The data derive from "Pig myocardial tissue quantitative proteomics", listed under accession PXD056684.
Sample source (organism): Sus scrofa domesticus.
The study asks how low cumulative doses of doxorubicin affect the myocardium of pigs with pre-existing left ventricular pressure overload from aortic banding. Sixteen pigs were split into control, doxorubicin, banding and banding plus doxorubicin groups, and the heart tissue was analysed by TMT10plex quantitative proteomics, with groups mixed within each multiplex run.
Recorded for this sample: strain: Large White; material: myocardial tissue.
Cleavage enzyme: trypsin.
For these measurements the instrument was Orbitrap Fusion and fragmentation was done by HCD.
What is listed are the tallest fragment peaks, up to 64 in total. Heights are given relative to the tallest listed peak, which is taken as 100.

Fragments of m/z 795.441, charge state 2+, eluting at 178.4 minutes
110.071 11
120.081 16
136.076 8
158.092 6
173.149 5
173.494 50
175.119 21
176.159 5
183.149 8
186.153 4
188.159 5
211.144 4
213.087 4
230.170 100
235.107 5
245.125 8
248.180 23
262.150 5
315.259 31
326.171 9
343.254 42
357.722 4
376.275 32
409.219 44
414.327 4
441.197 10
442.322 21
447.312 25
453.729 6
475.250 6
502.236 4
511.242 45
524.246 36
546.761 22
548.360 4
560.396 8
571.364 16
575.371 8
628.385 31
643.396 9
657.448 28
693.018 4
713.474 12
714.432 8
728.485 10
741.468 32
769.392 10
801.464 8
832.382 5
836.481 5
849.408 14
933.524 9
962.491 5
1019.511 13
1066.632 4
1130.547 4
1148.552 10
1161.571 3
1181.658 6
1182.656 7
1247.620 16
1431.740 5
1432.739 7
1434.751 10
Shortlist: {"[+229.1629]-IVEGLPIN[+0.9840]DFSR": "confident, 99%"}
Chemical formula: C69[13C]4H117N16[15N]O22
Calculated monoisotopic mass: 1588.8664 Da
Matched intensity: 58%
Backbone bonds with an ion: 9 of 11
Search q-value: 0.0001
Peak assignments: 120.08 -> Imm-F; 158.09 -> y1-NH3; 175.12 -> y1; 183.15 -> internal-LP-CO; 211.14 -> internal-LP; 230.17 -> cleaved tag; 235.11 -> internal-FS; 245.13 -> y2-NH3; 262.15 -> y2; 315.26 -> a1; 326.17 -> internal-PIN[+0.9840]; 343.25 -> b1; 409.22 -> y3; 414.33 -> a2; 441.20 -> internal-PIN[+0.9840]D; 442.32 -> b2; 524.25 -> y4; 571.36 -> b3; 628.39 -> b4; 713.47 -> a5; 741.47 -> b5; 832.38 -> y7-NH3; 849.41 -> y7; 962.49 -> y8; 1019.51 -> y9; 1066.63 -> b8; 1130.55 -> y10-H2O; 1148.55 -> y10; 1181.66 -> b9; 1182.66 -> b9 isotope; 1247.62 -> y11